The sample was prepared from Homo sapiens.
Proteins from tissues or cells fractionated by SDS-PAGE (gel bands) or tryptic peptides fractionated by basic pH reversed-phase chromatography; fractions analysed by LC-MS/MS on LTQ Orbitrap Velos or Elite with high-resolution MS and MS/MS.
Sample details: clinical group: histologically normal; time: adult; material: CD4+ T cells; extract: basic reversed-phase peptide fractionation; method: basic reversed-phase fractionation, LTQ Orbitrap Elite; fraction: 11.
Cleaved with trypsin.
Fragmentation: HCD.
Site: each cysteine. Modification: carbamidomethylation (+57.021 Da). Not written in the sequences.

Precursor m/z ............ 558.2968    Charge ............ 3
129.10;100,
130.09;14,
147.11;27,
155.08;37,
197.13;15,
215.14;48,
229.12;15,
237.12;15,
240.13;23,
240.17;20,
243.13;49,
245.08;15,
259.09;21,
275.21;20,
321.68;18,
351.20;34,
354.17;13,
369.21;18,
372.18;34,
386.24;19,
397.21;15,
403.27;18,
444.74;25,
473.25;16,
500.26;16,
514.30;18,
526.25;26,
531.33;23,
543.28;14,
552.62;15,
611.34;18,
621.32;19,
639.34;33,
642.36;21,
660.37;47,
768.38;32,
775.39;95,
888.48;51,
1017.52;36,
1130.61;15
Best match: [Carbamyl]-KLEELELDEQQKK 99%
Elemental formula: C71H121N19O27; Matched intensity: 82%; Bond coverage: 9 of 12; Source protein: Dual specificity mitogen-activated protein kinase kinase 2 (MAP2K2, P36507); Residues: 40-52; Observed mass: 1671.869 Da; Stretches of unproven order: K1-E4
Labelled peaks:
y1	147.11
y2	275.21
y3	403.27
y4	531.33
y5	660.37
y6	775.39
y7	888.48
y7++	444.74
y8	1017.52
y9	1130.61
b4	543.28
y1-H2O	129.10
y1-NH3	130.09
y4-NH3	514.30
y5-H2O	642.36
y5-H2O++	321.68
y8-H2O++	500.26
y10-H2O++	621.32
b3-NH3	397.21
b4-NH3	526.25
b5-NH3	639.34
b6-NH3	768.38
a3	386.24
p-NH3+++	552.62
int. LE-CO	215.14
int. LD	229.12
int. LE	243.13
int. DE	245.08
int. EE	259.09
int. LEE-H2O	354.17
int. LEE	372.18